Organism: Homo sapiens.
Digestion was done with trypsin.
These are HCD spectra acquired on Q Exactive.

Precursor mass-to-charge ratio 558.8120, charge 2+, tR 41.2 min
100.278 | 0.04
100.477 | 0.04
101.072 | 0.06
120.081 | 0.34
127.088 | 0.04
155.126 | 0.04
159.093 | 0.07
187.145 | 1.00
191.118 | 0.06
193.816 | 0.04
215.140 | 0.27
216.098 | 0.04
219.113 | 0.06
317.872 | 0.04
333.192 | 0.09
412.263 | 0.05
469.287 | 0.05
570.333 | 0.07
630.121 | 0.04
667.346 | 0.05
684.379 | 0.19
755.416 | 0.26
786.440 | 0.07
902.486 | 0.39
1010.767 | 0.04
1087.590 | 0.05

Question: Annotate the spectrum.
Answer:
m/z 155.13: y1
m/z 412.26: y4
m/z 469.29: y5
m/z 570.33: y6
m/z 684.38: y7
m/z 755.42: y8
m/z 902.49: y9
m/z 215.14: b2
m/z 667.35: y7-NH3
m/z 187.15: a2
m/z 191.12: int FA-CO
m/z 216.10: int NT
m/z 219.11: int FA
m/z 120.08: immonium F

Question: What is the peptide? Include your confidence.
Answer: TLFANTGGTVK[Label:13C(6)15N(2)]
Confidence: firm, 99%

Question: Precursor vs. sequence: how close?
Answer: With a calculated m/z of 558.8106, the error comes to +2.5 ppm.

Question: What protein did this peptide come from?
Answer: Polypyrimidine tract-binding protein 2 (PTBP2, Q9UKA9), residues 473 to 483.